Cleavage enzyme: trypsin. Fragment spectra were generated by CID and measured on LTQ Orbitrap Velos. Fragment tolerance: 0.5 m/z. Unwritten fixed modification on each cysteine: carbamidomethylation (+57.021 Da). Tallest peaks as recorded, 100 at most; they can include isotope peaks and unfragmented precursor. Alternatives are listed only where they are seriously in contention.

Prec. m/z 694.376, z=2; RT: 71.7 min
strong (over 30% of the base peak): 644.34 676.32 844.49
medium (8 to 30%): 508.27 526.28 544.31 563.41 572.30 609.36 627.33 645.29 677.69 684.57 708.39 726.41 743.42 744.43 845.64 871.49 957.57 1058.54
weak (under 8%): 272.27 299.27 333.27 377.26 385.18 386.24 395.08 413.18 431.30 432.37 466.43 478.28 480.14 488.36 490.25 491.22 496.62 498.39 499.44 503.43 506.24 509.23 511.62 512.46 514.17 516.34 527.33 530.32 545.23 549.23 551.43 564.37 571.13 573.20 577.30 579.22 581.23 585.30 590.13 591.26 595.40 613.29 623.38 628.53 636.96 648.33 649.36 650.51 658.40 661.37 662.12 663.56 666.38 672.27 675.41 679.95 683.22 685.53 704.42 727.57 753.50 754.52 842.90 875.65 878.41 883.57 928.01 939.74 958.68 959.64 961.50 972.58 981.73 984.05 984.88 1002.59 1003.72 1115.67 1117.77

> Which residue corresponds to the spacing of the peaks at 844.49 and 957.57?
A gap of 113.08 fits leucine or isoleucine (L/I), residue mass 113.08.

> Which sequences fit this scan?
ESLTLTVPDVSAR [99%]

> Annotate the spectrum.
333.27 [y3] | 432.37 [y4] | 644.34 [y6] | 743.42 [y7] | 844.49 [y8] | 957.57 [y9] | 1058.54 [y10] | 431.30 [b4] | 544.31 [b5] | 744.43 [b7] | 413.18 [b4-H2O] | 526.28 [b5-H2O] | 516.34 [a5] | 627.33 [b6-H2O or y6-NH3] | 726.41 [b7-H2O or y7-NH3] | 527.33 [b5-H2O isotope] | 545.23 [b5 isotope] | 845.64 [y8 isotope] | 958.68 [y9 isotope]

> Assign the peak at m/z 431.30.
m/z: 431.30 | Ion: b4 | Description: the first 4 residues (ESLT), charge 1+

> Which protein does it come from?
Glucose-6-phosphate isomerase (pgi, Q1CX51), residues 409 to 421.

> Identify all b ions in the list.
b4, b5 and b7.

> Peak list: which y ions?
y3, y4, y6, y7, y8, y9 and y10.